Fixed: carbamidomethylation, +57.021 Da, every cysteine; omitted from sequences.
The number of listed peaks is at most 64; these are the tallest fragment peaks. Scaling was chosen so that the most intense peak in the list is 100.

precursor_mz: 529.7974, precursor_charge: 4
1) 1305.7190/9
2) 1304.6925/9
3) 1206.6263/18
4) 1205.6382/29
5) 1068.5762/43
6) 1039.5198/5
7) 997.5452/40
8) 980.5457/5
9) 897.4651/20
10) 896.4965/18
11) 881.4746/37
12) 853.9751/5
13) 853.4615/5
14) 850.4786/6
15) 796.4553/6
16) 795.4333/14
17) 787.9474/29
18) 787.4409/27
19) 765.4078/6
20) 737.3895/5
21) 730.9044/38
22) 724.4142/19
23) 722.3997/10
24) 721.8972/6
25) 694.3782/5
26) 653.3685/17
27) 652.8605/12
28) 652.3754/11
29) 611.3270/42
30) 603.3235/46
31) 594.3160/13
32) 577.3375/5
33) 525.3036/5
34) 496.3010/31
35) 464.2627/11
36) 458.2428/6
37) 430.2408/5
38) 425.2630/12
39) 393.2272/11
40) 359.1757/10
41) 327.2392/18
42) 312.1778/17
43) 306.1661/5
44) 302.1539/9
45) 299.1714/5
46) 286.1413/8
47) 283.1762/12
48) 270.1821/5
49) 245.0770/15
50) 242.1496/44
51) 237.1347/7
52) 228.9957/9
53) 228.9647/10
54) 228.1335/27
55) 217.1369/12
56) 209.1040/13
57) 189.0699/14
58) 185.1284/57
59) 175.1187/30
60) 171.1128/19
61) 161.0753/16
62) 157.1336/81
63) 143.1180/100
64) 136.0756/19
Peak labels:
| m/z | ion |
|---|---|
| 143.1180 | GI-CO internal |
| 157.1336 | a2 |
| 185.1284 | b2 |
| 603.3235 | y11^2 |
| 242.1496 | b3 |
| 1068.5762 | y10 |
| 611.3270 | y5 |
| 997.5452 | y9 |
| 730.9044 | y14^2 |
| 881.4746 | y17^2 |
| 496.3010 | y4 |
| 175.1187 | y1 |
| 787.9474 | y15^2 13C |
| 1205.6382 | y11 |
| 228.1335 | GIG internal |
| 787.4409 | y15^2 |
| 171.1128 | GI internal |
| 724.4142 | y6 |
| 896.4965 | y8 |
| 312.1778 | y2 |
| 161.0753 | GM-CO internal |
| 795.4333 | y7 |
| 189.0699 | GM internal |
| 594.3160 | y11-H2O^2 |
| 209.1040 | HA internal |
| 425.2630 | y3 |
| 652.8605 | y12^2 |
| 393.2272 | GVVH internal |
| 359.1757 | GIGM internal |
| 722.3997 | y14-NH3^2 |
| 302.1539 | IGM internal |
| 1304.6925 | y12 |
| 237.1347 | VH internal |
| 721.8972 | y14-H2O^2 |
| 306.1661 | y5^2 |
| 299.1714 | AGIG internal |
| 270.1821 | IGV internal |
| 525.3036 | y15^3 |
First choice: LAGIGMIGVVHATTAIDAIHR 99%
Elemental formula: C93H158N28O26S
Explained intensity: 79%
Bond coverage: 17 of 20
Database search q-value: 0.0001
Measured neutral mass: 2115.160 Da
Order not fixed by the main ion series: L1-A2, G5-M6, G8-V9

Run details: Recorded for this sample: organism: Metallosphaera javensis; material: whole cells; treatment: none (host monoculture). Digestion was done with trypsin. Acquisition details: instrument Orbitrap Exploris 480, fragmentation HCD.